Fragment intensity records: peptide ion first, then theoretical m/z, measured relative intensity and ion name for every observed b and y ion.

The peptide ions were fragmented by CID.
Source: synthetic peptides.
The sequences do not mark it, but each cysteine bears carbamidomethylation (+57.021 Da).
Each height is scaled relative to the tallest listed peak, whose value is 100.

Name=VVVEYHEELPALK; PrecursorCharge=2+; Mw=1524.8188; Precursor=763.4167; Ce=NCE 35
mz height annotation
664.348 100 y11++
1099.578 60 y9
936.515 56 y8
1098.547 53 b9
428.287 40 y4
799.456 30 y7
985.463 24 b8
550.293 19 y9++
1228.621 19 y10
614.814 17 y10++
727.377 17 b6
541.371 16 y5
670.413 16 y6
713.882 14 y12++
1266.636 13 b11
1327.689 13 y11
1379.721 13 b12
856.420 12 b7
468.761 9 y8++
427.255 6 b4
590.318 5 b5
598.303 5 b10++
260.197 4 y2
298.213 3 b3
633.822 3 b11++
331.234 2 y3
400.232 2 y7++
690.364 2 b12++
1195.599 2 b10

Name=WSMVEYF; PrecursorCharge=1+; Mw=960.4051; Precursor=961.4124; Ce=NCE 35
mz height annotation
796.333 100 b6
633.270 32 b5
504.228 13 b4
557.261 9 y4
688.301 8 y5
405.159 4 b3
458.192 3 y3
775.333 3 y6
329.150 2 y2

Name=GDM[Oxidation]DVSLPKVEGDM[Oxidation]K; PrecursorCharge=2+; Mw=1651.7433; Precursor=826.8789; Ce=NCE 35
mz height annotation
919.455 100 y8
740.855 59 y13++
1119.571 55 y10
1359.610 50 b13
294.148 23 y2
609.824 18 y11++
734.303 18 b7
1187.561 18 b11
466.197 14 y4
534.186 14 b5
798.368 14 y14++
1032.539 14 y9
1058.519 14 b10
435.118 9 b4
595.239 9 y5
621.218 9 b6
667.337 9 y12++
680.308 9 b13++
694.308 9 y6
753.826 9 b14++
1218.640 9 y11

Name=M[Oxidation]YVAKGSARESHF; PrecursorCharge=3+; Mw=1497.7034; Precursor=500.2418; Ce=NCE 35
mz height annotation
667.320 100 b12++
594.810 72 y11++
445.709 66 y8++
545.275 52 y10++
676.341 52 y12++
410.174 21 b3
311.106 14 b2
509.757 14 y9++
166.086 10 y1
598.790 10 b11++
390.177 7 y3
417.199 7 y7++
555.274 7 b10++
890.411 7 y8
481.212 3 b4

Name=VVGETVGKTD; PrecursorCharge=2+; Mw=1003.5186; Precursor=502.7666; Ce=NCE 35
mz height annotation
806.389 100 y8
420.209 35 y4
620.325 31 y6
770.441 29 b8
199.144 28 b2
235.092 17 y2
585.324 17 b6
519.277 16 y5
385.208 14 b4
436.248 10 b9++
486.256 10 b5
871.488 8 b9
385.724 7 b8++
363.187 5 y3
453.232 4 y9++
642.346 4 b7
749.368 4 y7
256.166 3 b3
905.457 3 y9
403.698 1 y8++

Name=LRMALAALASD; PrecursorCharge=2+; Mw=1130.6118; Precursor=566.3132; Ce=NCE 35
mz height annotation
499.794 100 b10++
911.549 82 b9
840.512 75 b8
456.278 72 b9++
727.428 45 b7
420.760 39 b8++
221.077 33 y2
476.235 33 y5
656.391 20 b6
292.114 19 y3
405.198 18 y4
585.354 15 b5
547.272 12 y6
472.270 5 b4
401.233 4 b3
660.356 4 y7
364.218 3 b7++
270.192 2 b2
862.434 2 y9
293.181 1 b5++
509.771 1 y10++
998.582 1 b10